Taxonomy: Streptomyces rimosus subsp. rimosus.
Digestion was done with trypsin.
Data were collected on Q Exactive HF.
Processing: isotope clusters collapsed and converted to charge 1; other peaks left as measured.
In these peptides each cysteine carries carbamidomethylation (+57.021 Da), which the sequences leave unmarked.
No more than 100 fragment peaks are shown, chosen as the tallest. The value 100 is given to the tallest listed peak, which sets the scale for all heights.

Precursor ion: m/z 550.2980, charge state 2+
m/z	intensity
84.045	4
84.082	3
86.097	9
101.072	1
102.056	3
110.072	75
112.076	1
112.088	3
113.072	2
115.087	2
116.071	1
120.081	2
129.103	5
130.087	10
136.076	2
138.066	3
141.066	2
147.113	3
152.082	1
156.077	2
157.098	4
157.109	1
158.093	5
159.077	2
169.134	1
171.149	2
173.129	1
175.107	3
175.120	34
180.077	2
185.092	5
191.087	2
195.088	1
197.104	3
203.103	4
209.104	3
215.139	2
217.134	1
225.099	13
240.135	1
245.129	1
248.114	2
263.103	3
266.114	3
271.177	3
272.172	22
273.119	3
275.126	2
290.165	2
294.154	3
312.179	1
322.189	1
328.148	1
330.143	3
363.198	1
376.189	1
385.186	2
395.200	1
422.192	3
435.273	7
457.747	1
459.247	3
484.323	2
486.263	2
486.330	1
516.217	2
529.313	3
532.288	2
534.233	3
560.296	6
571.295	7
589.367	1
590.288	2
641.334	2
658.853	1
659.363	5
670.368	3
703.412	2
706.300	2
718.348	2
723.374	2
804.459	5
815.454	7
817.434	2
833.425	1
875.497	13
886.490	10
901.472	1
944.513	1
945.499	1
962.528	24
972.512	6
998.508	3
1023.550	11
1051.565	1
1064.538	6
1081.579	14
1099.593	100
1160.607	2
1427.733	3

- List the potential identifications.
    HSATNSLLTR (0.99)

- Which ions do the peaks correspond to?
  175.120 (y1 +R), 589.367 (y5), 703.412 (y6 +N), 804.459 (y7 +T), 875.497 (y8 +A), 962.528 (y9 +S), 225.099 (b2 +HS), 157.109 (y1-H2O), 158.093 (y1-NH3), 484.323 (y4-H2O), 944.513 (y9-H2O), 945.499 (y9-NH3), 197.104 (a2), 1099.593 (parent), 86.097 (immonium L/I), 110.072 (immonium H), 112.088 (immonium R-NH3)